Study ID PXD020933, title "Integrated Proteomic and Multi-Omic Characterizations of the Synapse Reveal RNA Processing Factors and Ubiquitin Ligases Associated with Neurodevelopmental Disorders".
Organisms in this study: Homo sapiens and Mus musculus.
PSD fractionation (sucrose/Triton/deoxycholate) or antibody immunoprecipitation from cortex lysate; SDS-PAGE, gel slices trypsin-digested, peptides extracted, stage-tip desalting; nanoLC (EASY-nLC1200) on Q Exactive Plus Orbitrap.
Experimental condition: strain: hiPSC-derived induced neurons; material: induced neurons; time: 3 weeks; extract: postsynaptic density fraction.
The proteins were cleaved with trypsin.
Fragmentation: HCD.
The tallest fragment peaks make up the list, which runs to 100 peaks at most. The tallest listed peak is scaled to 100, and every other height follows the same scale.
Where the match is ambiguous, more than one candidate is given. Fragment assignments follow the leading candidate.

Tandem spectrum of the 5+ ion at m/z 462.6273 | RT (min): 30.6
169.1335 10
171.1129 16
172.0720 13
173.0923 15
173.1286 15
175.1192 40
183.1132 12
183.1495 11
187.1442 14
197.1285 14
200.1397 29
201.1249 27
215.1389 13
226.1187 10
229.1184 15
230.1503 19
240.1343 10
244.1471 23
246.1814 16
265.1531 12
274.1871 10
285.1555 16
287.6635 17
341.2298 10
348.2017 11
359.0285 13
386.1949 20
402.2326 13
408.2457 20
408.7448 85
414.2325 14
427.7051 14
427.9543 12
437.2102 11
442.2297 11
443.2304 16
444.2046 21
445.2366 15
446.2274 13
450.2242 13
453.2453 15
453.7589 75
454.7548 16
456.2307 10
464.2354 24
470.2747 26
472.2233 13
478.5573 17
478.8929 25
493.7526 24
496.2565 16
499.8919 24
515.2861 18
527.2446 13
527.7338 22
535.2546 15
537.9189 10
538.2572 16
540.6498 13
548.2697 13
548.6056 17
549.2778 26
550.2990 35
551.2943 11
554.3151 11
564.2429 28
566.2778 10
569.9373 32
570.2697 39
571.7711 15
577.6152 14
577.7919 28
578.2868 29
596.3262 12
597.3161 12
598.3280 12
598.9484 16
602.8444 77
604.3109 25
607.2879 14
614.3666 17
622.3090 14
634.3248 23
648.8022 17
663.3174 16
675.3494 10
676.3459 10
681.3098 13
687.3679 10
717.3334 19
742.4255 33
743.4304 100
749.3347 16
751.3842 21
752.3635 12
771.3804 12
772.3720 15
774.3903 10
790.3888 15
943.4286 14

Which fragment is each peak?
173.0923 b3^2+; 230.1503 b2; 246.1814 y2; 386.1949 y6^2+; 456.2307 b13^3+; 472.2233 y8^2+; 499.8919 y13^3+; 515.2861 b5; 527.2446 y9-H2O^2+; 527.7338 y9-NH3^2+; 535.2546 y4; 569.9373 y15^3+; 570.2697 y15^3+ isotope; 571.7711 y10^2+; 598.9484 y16^3+; 607.2879 y11^2+; 634.3248 y5; 717.3334 y13-CH4SO^2+; 749.3347 y13^2+; 771.3804 y6; 943.4286 y8

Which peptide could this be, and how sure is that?
1. TKN[Deamidated]GLSPLHM[Oxidation]AAQGDHVEC[Carbamidomethyl]VK | 95%

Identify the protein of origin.
Ankyrin-2 (ANK2, Q01484, Homo sapiens), residues 329 to 349; it is shared, with other genes numbering 1.

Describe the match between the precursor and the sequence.
We calculate m/z 462.6261, so the error is +2.6 ppm.

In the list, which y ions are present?
y2, y4, y5, y6, y8, y10, y11, y13, y15 and y16.